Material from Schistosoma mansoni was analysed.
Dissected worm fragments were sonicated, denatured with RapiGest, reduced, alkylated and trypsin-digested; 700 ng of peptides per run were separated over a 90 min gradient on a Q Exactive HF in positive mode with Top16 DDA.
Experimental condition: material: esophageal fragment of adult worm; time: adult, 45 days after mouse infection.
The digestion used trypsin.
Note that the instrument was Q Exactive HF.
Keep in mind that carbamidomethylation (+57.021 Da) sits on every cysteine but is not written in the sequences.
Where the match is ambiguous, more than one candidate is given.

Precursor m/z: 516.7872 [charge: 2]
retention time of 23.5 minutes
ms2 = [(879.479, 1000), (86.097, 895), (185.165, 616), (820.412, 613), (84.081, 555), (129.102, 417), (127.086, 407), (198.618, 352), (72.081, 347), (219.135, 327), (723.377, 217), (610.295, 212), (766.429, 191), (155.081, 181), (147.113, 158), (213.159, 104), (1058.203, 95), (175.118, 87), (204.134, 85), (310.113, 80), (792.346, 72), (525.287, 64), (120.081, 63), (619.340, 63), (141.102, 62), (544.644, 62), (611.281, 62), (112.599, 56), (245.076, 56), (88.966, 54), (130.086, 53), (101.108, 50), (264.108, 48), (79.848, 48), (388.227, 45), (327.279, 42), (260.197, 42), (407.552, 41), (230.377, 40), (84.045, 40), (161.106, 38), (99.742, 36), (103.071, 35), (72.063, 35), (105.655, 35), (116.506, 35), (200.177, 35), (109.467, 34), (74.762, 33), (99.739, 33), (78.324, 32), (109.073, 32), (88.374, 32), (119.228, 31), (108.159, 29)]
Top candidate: LVSNNSSALK 90%
Modifications: none | Elemental formula: C43H77N13O16 | Calculated monoisotopic mass: 1031.5611 Da | Intensity explained: 46% | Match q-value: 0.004 | Order not fixed by the main ion series: L1-V2, S3-N4, N5-A8
Ions assigned:
mz,ion
72.081,imm(V)
84.081,imm(K-NH3)
86.097,imm(L/I)
101.108,imm(K)
129.102,y1-H2O+
130.086,y1-NH3+
147.113,y1+
185.165,a2+
213.159,b2+
260.197,y2+
619.340,y6+
820.412,y8+